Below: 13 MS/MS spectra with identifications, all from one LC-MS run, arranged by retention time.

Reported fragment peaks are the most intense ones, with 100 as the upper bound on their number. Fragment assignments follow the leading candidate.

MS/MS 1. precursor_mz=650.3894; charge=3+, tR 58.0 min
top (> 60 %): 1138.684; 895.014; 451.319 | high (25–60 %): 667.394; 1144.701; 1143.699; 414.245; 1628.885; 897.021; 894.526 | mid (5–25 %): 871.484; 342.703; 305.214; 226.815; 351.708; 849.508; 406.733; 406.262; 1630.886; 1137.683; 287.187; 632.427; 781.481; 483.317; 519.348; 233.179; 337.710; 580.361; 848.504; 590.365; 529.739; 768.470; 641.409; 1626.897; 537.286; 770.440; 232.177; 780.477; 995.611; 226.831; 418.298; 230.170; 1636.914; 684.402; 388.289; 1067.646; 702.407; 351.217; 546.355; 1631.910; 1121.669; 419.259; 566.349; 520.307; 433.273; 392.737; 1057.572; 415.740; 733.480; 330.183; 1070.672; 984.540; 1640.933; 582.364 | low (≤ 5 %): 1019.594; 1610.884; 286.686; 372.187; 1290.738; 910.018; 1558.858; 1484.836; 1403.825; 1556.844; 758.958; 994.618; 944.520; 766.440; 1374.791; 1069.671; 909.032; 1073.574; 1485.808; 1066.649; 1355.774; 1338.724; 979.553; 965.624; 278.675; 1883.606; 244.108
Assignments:
m/z 451.319: y1+
m/z 582.364: y2+
m/z 770.440: y4+
m/z 984.540: y6+
m/z 766.440: y8++
m/z 418.298: b1+
m/z 965.624: b3+
m/z 483.317: b3++
m/z 590.365: b5++
m/z 684.402: b7++
m/z 305.214: tag ion
Likeliest peptide: (+304.21)-LK(+304.21)DVDTSMK(+304.21)
Probability: 90%
Cleavages seen: 5 of 8

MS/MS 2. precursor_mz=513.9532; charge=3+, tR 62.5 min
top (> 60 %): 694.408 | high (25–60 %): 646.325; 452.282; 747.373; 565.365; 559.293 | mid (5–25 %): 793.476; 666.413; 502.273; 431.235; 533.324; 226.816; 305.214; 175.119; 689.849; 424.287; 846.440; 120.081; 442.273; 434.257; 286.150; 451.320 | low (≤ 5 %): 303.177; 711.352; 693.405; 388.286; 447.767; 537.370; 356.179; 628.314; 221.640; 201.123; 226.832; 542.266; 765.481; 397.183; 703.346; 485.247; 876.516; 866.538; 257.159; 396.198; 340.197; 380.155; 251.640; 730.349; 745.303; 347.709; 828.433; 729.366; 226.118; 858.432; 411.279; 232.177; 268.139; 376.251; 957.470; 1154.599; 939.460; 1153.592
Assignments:
m/z 175.119: y1+
m/z 303.177: y2+
m/z 431.235: y3+
m/z 502.273: y4+
m/z 251.640: y4++
m/z 559.293: y5+
m/z 646.325: y6+
m/z 747.373: y7+
m/z 846.440: y8+
m/z 452.282: b1+
m/z 565.365: b2+
m/z 694.408: b3+
m/z 793.476: b4+
m/z 286.150: y2-NH3+
m/z 485.247: y4-NH3+
m/z 542.266: y5-NH3+
m/z 628.314: y6-H2O+
m/z 729.366: y7-H2O+
m/z 730.349: y7-NH3+
m/z 828.433: y8-H2O+
m/z 957.470: y9-H2O+
m/z 876.516: b5-H2O+
m/z 424.287: a1+
m/z 537.370: a2+
m/z 666.413: a3+
m/z 765.481: a4+
m/z 201.123: int(VT)
m/z 120.081: Imm-F
m/z 305.214: tag ion
Likeliest peptide: (+304.21)-FLEVTSGAQQR
Probability: 99%
Cleavages seen: 10 of 10

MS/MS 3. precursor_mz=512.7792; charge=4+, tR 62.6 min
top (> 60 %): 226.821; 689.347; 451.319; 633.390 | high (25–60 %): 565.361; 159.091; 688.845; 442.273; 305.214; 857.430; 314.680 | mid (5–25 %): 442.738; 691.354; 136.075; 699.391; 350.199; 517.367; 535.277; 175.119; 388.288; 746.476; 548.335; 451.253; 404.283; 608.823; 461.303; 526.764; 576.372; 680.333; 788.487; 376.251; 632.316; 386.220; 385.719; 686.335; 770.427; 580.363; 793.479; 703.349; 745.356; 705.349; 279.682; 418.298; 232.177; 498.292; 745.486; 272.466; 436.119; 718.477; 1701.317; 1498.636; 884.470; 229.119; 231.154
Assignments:
m/z 451.319: y1+
m/z 565.361: y2+
m/z 793.479: y4+
m/z 442.273: b1+
m/z 314.680: b2++
m/z 699.391: b3+
m/z 350.199: b3++
m/z 770.427: b4+
m/z 385.719: b4++
m/z 884.470: b5+
m/z 442.738: b5++
m/z 535.277: b7++
m/z 548.335: y2-NH3+
m/z 526.764: b7-NH3++
m/z 159.091: Imm-W
m/z 305.214: tag ion
Likeliest peptide: (+304.21)-HWAANQGWDLNK(+304.21)
Probability: 99%
Cleavages seen: 9 of 11

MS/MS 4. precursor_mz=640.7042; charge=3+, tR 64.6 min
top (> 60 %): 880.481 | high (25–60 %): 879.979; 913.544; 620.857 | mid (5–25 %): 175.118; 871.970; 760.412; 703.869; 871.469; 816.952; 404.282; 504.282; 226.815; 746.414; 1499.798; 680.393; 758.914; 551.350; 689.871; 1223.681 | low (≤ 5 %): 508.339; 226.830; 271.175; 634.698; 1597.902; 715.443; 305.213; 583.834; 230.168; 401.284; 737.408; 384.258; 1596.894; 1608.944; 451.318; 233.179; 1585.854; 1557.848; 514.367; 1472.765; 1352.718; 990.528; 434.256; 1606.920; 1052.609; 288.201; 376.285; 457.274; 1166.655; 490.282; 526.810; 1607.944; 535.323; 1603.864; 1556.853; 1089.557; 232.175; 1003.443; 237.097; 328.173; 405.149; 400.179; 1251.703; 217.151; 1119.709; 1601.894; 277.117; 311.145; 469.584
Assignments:
m/z 175.118: y1+
m/z 288.201: y2+
m/z 401.284: y3+
m/z 514.367: y4+
m/z 715.443: y6+
m/z 913.544: y8+
m/z 457.274: y8++
m/z 535.323: y9++
m/z 620.857: y11++
m/z 758.914: y13++
m/z 404.282: b1+
m/z 551.350: b2+
m/z 680.393: b3+
m/z 737.408: b4+
m/z 504.282: b6++
m/z 703.869: b10++
m/z 760.412: b11++
m/z 816.952: b12++
m/z 271.175: y2-NH3+
m/z 384.258: y3-NH3+
m/z 1052.609: y9-NH3+
m/z 526.810: y9-NH3++
m/z 1166.655: y10-NH3+
m/z 583.834: y10-NH3++
m/z 1223.681: y11-NH3+
m/z 1352.718: y12-NH3+
m/z 1499.798: y13-NH3+
m/z 990.528: b6-NH3+
m/z 376.285: a1+
m/z 634.698: parent-H2O+++
m/z 277.117: int(FE)
m/z 328.173: int(GNR)
m/z 400.179: int(PTNS)
m/z 305.213: tag ion
Likeliest peptide: (+304.21)-VFEGNRPTNSILLR
Probability: 99%
Cleavages seen: 11 of 13

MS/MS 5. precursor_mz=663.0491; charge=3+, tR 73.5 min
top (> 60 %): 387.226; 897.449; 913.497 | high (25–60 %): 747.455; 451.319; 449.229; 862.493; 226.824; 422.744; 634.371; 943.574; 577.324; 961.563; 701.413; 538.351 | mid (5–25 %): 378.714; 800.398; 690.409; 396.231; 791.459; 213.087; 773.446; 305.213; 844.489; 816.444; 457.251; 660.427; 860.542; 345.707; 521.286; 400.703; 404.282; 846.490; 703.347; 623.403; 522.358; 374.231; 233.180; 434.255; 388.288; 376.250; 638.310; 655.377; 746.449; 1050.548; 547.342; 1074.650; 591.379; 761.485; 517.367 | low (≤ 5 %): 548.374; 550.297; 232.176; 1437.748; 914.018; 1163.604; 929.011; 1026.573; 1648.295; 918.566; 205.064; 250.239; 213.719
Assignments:
m/z 451.319: y1+
m/z 538.351: y2+
m/z 701.413: y3+
m/z 816.444: y4+
m/z 913.497: y5+
m/z 457.251: y5++
m/z 1026.573: y6+
m/z 376.250: b1+
m/z 577.324: b3+
m/z 690.409: b4+
m/z 791.459: b5+
m/z 862.493: b6+
m/z 961.563: b7+
m/z 1074.650: b8+
m/z 773.446: b5-H2O+
m/z 844.489: b6-H2O+
m/z 305.213: tag ion
Likeliest peptide: (+304.21)-ASNLTAVIPDYSK(+304.21)
Probability: 99%
Cleavages seen: 11 of 12

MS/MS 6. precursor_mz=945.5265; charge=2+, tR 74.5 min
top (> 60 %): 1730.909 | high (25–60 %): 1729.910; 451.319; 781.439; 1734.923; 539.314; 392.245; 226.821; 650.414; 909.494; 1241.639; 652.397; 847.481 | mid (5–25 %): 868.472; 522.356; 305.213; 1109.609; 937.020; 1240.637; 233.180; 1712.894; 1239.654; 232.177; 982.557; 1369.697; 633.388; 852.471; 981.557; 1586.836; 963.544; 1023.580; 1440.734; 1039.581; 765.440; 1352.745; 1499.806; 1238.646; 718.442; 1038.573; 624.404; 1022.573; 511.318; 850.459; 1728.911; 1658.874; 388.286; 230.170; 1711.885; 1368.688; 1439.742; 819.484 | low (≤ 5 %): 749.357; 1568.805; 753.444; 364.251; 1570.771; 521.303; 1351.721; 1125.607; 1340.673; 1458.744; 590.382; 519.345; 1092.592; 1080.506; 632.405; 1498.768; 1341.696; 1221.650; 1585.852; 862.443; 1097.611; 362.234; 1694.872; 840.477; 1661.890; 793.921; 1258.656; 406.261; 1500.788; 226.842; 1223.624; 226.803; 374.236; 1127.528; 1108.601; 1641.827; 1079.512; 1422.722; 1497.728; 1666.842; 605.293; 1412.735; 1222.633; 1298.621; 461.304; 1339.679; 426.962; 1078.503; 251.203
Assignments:
m/z 451.319: y1+
m/z 522.356: y2+
m/z 650.414: y3+
m/z 765.440: y4+
m/z 852.471: y5+
m/z 909.494: y6+
m/z 1022.573: y7+
m/z 1109.609: y8+
m/z 1238.646: y9+
m/z 392.245: b1+
m/z 539.314: b2+
m/z 652.397: b3+
m/z 781.439: b4+
m/z 868.472: b5+
m/z 981.557: b6+
m/z 1038.573: b7+
m/z 1125.607: b8+
m/z 1240.637: b9+
m/z 1368.688: b10+
m/z 1439.742: b11+
m/z 632.405: y3-H2O+
m/z 633.388: y3-NH3+
m/z 1092.592: y8-NH3+
m/z 521.303: b2-H2O+
m/z 850.459: b5-H2O+
m/z 963.544: b6-H2O+
m/z 1222.633: b9-H2O+
m/z 364.251: a1+
m/z 511.318: a2+
m/z 624.404: a3+
m/z 753.444: a4+
m/z 840.477: a5+
m/z 1097.611: a8+
m/z 305.213: tag ion
m/z 982.557: b6+ isotope
m/z 1039.581: b7+ isotope
m/z 1440.734: b11+ isotope
Likeliest peptide: (+304.21)-SFLESLGSDQAK(+304.21)
Probability: 99%
Cleavages seen: 11 of 11

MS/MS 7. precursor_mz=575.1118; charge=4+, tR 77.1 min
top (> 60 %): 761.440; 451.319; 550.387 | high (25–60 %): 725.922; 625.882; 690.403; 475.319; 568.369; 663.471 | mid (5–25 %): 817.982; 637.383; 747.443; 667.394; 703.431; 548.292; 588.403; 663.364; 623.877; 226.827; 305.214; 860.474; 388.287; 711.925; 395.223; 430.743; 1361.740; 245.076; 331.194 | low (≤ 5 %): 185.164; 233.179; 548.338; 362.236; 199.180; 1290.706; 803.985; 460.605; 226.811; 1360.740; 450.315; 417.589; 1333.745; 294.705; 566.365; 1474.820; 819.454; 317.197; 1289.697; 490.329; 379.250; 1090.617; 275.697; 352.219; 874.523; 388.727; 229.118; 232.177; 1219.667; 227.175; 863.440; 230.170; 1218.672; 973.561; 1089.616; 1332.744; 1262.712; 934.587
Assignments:
m/z 451.319: y1+
m/z 550.387: y2+
m/z 275.697: y2++
m/z 663.471: y3+
m/z 362.236: b1+
m/z 475.319: b2+
m/z 588.403: b3+
m/z 703.431: b4+
m/z 568.369: b5++
m/z 625.882: b6++
m/z 690.403: b7++
m/z 725.922: b8++
m/z 761.440: b9++
m/z 817.982: b10++
m/z 874.523: b11++
m/z 199.180: int(LI-CO)
m/z 227.175: int(LI)
m/z 229.118: int(ID)
m/z 245.076: int(DE)
m/z 548.338: int(DK(+304.21))
m/z 663.364: int(DK(+304.21)D)
m/z 305.214: tag ion
Likeliest peptide: (+304.21)-GLIDK(+304.21)DEAAILVK(+304.21)
Probability: 99%
Cleavages seen: 12 of 12

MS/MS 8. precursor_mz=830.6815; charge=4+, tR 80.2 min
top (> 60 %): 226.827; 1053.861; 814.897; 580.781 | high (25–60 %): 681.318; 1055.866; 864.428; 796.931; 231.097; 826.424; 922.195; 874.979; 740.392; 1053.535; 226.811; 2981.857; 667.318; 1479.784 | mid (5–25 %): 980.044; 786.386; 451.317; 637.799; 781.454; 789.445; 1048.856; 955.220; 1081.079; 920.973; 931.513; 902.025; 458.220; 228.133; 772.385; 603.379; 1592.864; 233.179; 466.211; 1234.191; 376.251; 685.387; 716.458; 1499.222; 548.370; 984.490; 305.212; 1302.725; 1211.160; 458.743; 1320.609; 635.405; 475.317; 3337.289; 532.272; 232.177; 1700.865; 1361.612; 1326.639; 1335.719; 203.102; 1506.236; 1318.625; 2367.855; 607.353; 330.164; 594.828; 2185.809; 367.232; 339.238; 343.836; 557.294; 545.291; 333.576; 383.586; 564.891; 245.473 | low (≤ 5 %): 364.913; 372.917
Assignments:
m/z 594.828: y7++
m/z 1335.719: y8+
m/z 1479.784: y10+
m/z 740.392: y10++
m/z 1592.864: y11+
m/z 796.931: y11++
m/z 874.979: y13++
m/z 931.513: y14++
m/z 980.044: y15++
m/z 458.743: b4++
m/z 580.781: b6++
m/z 637.799: b7++
m/z 1361.612: b8+
m/z 681.318: b8++
m/z 786.386: b10++
m/z 814.897: b11++
m/z 864.428: b12++
m/z 920.973: b13++
m/z 607.353: b2-NH3+
m/z 984.490: b15-NH3++
m/z 826.424: parent-NH3++++
m/z 367.232: int(PLGV)
m/z 305.212: tag ion
Likeliest peptide: (+304.21)-YRYEEDNSPLGVIGSFTYTEK(+304.21)SR
Probability: 99%
Cleavages seen: 11 of 22

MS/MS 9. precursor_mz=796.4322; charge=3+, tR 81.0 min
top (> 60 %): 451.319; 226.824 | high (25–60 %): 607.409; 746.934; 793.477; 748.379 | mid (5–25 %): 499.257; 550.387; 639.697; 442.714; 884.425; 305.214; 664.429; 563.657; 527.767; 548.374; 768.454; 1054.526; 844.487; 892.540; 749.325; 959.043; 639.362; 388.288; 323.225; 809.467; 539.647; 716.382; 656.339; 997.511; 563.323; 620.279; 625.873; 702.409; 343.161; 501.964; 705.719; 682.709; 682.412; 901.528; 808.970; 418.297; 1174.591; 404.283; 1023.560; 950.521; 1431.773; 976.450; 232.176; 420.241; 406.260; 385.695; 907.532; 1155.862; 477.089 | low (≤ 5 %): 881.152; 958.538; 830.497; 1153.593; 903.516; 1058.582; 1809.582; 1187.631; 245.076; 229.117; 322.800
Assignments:
m/z 451.319: y1+
m/z 550.387: y2+
m/z 664.429: y3+
m/z 793.477: y4+
m/z 892.540: y5+
m/z 809.467: y12++
m/z 656.339: b3+
m/z 884.425: b5+
m/z 997.511: b6+
m/z 1054.526: b7+
m/z 1153.593: b8+
m/z 343.161: int(DNL)
m/z 305.214: tag ion
Likeliest peptide: (+304.21)-M(+15.99)GFNNLGVDNLVENVK(+304.21)
Probability: 99%
Cleavages seen: 11 of 15

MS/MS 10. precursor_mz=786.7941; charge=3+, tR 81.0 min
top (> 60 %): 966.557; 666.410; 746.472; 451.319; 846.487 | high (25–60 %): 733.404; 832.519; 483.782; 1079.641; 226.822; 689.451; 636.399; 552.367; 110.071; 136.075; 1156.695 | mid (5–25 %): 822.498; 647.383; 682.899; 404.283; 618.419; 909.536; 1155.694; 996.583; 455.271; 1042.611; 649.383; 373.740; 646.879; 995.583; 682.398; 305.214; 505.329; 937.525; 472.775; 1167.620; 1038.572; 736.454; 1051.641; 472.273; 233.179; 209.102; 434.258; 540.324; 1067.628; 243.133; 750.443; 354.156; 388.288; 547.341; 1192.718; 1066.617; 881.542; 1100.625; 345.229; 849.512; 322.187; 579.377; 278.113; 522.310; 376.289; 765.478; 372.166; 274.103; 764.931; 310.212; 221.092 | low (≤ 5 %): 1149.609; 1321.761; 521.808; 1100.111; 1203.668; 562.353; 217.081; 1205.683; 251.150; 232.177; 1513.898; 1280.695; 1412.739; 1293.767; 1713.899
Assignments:
m/z 451.319: y1+
m/z 579.377: y2+
m/z 636.399: y3+
m/z 832.519: y5+
m/z 995.583: y6+
m/z 1066.617: y7+
m/z 1203.668: y8+
m/z 434.258: b1+
m/z 547.341: b2+
m/z 733.404: b4+
m/z 846.487: b5+
m/z 1042.611: b7+
m/z 1155.694: b8+
m/z 646.879: b9++
m/z 682.398: b10++
m/z 562.353: y2-NH3+
m/z 310.212: int(IPV)
m/z 322.187: int(LHA)
m/z 372.166: int(HAY)
m/z 110.071: Imm-H
m/z 136.075: Imm-Y
m/z 305.214: tag ion
m/z 647.383: b9++ isotope
m/z 682.899: b10++ isotope
m/z 996.583: y6+ isotope
m/z 1067.628: y7+ isotope
m/z 1156.695: b8+ isotope
Likeliest peptide: (+304.21)-ELADIPVLHAYPVGQK(+304.21)
Probability: 99%
Cleavages seen: 12 of 15

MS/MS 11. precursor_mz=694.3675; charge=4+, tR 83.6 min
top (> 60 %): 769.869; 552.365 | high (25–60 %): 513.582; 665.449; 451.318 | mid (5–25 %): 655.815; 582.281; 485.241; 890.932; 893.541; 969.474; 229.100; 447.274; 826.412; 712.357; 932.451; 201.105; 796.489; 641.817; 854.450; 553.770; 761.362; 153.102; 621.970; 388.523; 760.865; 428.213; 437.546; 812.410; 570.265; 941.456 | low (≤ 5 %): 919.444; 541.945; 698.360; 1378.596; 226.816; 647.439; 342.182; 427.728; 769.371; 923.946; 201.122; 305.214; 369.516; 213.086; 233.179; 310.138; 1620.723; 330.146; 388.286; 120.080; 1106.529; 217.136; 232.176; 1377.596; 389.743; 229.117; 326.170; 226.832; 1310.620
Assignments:
m/z 451.318: y1+
m/z 552.365: y2+
m/z 665.449: y3+
m/z 796.489: y4+
m/z 893.541: y5+
m/z 447.274: y5++
m/z 854.450: b4+
m/z 427.728: b4++
m/z 969.474: b5+
m/z 485.241: b5++
m/z 1106.529: b6+
m/z 553.770: b6++
m/z 369.516: b6+++
m/z 582.281: b7++
m/z 388.523: b7+++
m/z 1310.620: b8+
m/z 655.815: b8++
m/z 437.546: b8+++
m/z 712.357: b9++
m/z 769.869: b10++
m/z 513.582: b10+++
m/z 826.412: b11++
m/z 890.932: b12++
m/z 941.456: b13++
m/z 647.439: y3-H2O+
m/z 389.743: y4-H2O++
m/z 760.865: b10-H2O++
m/z 761.362: b10-NH3++
m/z 932.451: b13-H2O++
m/z 201.105: int(PM-CO)
m/z 201.122: int(LD-CO)
m/z 229.100: int(PM)
m/z 229.117: int(LD)
m/z 330.146: int(TPM)
m/z 342.182: int(PML)
m/z 120.080: Imm-F
m/z 305.214: tag ion
Likeliest peptide: (+304.21)-RFMDDHGFLDIETPMLTK(+304.21)
Probability: 99%
Cleavages seen: 14 of 17

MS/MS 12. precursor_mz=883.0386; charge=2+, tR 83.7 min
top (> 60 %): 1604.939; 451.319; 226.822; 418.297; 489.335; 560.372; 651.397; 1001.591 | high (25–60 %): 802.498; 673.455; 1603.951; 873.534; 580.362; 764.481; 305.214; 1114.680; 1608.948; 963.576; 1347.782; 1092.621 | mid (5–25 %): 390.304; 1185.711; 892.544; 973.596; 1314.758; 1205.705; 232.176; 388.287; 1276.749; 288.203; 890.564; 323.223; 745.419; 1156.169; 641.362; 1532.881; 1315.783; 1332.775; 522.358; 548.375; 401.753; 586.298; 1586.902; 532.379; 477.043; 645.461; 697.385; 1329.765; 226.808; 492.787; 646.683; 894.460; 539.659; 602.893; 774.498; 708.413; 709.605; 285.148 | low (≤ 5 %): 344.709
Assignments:
m/z 451.319: y1+
m/z 580.362: y2+
m/z 651.397: y3+
m/z 764.481: y4+
m/z 892.544: y5+
m/z 963.576: y6+
m/z 1092.621: y7+
m/z 1205.705: y8+
m/z 1276.749: y9+
m/z 1347.782: y10+
m/z 418.297: b1+
m/z 489.335: b2+
m/z 560.372: b3+
m/z 673.455: b4+
m/z 802.498: b5+
m/z 873.534: b6+
m/z 1001.591: b7+
m/z 1114.680: b8+
m/z 1185.711: b9+
m/z 1314.758: b10+
m/z 1329.765: y10-H2O+
m/z 390.304: a1+
m/z 532.379: a3+
m/z 645.461: a4+
m/z 774.498: a5+
m/z 973.596: a7+
m/z 305.214: tag ion
Likeliest peptide: (+304.21)-LAALEAQLAEK(+304.21)
Probability: 99%
Cleavages seen: 10 of 10

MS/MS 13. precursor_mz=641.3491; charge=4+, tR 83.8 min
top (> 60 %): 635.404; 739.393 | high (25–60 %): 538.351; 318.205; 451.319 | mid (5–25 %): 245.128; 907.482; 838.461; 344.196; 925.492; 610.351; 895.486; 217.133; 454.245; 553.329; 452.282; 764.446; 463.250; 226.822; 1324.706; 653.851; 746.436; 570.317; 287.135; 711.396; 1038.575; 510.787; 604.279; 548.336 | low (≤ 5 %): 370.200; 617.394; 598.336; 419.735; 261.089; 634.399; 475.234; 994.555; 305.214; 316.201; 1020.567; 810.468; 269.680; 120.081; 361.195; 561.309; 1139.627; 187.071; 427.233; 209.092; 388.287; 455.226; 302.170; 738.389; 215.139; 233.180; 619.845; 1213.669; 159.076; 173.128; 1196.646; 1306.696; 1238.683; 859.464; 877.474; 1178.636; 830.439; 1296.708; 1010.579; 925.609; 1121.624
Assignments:
m/z 451.319: y1+
m/z 538.351: y2+
m/z 269.680: y2++
m/z 635.404: y3+
m/z 318.205: y3++
m/z 764.446: y4+
m/z 895.486: y5+
m/z 994.555: y6+
m/z 1238.683: y8+
m/z 619.845: y8++
m/z 452.282: b1+
m/z 553.329: b2+
m/z 610.351: b3+
m/z 739.393: b4+
m/z 838.461: b5+
m/z 925.492: b6+
m/z 1038.575: b7+
m/z 1139.627: b8+
m/z 1196.646: b9+
m/z 1324.706: b10+
m/z 617.394: y3-H2O+
m/z 746.436: y4-H2O+
m/z 877.474: y5-H2O+
m/z 907.482: b6-H2O+
m/z 1020.567: b7-H2O+
m/z 1121.624: b8-H2O+
m/z 1178.636: b9-H2O+
m/z 1306.696: b10-H2O+
m/z 711.396: a4+
m/z 810.468: a5+
m/z 1010.579: a7+
m/z 1296.708: a10+
m/z 159.076: int(TG)
m/z 187.071: int(GE)
m/z 215.139: int(LT)
m/z 217.133: int(PF-CO)
m/z 245.128: int(PF)
m/z 261.089: int(ME)
m/z 287.135: int(TGQ)
m/z 302.170: int(SLT)
m/z 344.196: int(PFV)
m/z 475.234: int(PFVM)
m/z 604.279: int(PFVME)
m/z 120.081: Imm-F
m/z 305.214: tag ion
Likeliest peptide: (+304.21)-FTGEVSLTGQPFVMEPSK(+304.21)
Probability: 99%
Cleavages seen: 16 of 17

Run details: Proteolysis was carried out with trypsin. Run on Orbitrap Fusion Lumos.